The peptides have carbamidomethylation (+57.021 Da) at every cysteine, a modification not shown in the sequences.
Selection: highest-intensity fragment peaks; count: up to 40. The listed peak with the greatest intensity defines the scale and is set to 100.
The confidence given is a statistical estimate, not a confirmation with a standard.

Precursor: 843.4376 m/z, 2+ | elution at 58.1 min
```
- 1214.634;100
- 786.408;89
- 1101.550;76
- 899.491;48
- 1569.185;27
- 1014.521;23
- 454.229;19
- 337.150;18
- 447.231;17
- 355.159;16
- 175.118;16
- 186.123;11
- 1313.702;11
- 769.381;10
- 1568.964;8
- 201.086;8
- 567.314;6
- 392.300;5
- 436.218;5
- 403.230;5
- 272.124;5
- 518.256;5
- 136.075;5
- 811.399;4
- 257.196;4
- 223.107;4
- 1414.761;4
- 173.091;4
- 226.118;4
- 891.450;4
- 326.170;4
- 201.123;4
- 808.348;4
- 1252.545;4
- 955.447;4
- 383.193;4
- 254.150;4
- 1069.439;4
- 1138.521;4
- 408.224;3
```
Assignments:
- 173.091: a2
- 175.118: y1
- 201.086: b2
- 201.123: internal-TV
- 272.124: b3
- 326.170: internal-DIP
- 355.159: b4-H2O
- 447.231: y4
- 454.229: b5-H2O
- 567.314: b6-H2O
- 786.408: y7
- 899.491: y8
- 1014.521: y9
- 1101.550: y10
- 1214.634: y11
- 1313.702: y12
- 1414.761: y13
Proposed sequence: EAATVLSDIPLESGQR (firm, 99%)
Mods: none
Formula: C71H120N20O27
Explained intensity: 75%
Backbone bonds with an ion: 10 of 15
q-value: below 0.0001
Protein: COP9 signalosome complex subunit 4 (G4LX41)
Protein's organism: Schistosoma mansoni
Neutral mass: 1684.861 Da

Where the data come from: The sample was obtained from Schistosoma mansoni. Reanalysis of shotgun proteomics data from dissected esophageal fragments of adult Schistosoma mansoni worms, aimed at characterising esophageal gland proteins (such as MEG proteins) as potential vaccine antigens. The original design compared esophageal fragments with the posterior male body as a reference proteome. The proteins had been digested by trypsin. Acquired on Q Exactive HF.